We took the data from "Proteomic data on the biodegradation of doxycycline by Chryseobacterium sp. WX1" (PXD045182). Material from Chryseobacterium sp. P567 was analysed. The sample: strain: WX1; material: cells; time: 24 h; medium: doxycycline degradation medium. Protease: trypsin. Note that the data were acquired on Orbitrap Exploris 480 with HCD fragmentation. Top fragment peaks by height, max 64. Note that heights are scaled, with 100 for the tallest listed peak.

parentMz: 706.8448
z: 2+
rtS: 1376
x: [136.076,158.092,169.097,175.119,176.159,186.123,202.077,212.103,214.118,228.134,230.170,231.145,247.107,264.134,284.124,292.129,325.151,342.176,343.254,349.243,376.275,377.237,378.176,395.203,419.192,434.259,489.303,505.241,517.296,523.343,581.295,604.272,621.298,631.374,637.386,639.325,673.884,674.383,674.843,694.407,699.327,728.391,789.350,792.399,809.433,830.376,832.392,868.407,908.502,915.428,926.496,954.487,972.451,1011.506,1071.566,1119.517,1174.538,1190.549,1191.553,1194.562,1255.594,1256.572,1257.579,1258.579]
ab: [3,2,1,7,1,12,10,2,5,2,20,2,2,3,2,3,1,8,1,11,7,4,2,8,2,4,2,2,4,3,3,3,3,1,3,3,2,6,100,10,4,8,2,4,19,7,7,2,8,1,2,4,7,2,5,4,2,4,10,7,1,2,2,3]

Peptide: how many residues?
Number of residues: 10.

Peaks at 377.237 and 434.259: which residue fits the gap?
Here the gap is 57.022, a match for glycine (G) with its residue mass of 57.021.

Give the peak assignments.
175.119 is y1+, 395.203 is y3+, 621.298 is y5+, 832.392 is y7+, 377.237 is b1+, 434.259 is b2+, 581.295 is b3+, 158.092 is y1-NH3+, 378.176 is y3-NH3+, 604.272 is y5-NH3+, 915.428 is y8-CH4SO+, 972.451 is y9-CH4SO+, 517.296 is b3-CH4SO+, 728.391 is b5-CH4SO+, 954.487 is b7-CH4SO+, 1011.506 is b8-CH4SO+, 349.243 is a1+, 674.843 is prec-CH4SO++, 136.076 is Imm-Y, 230.170 is whole tag

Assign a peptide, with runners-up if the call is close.
[TMT6plex]-FGM[Oxidation]PNPEGYR
P(correct): 0.99

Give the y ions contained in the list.
y1, y3, y5 and y7.

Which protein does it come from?
Acetyl-coenzyme A carboxylase carboxyl transferase subunit alpha (accA, A0A411DHZ3, Chryseobacterium indologenes), residues 129 to 138; the same sequence is also encoded elsewhere (other genes: 1).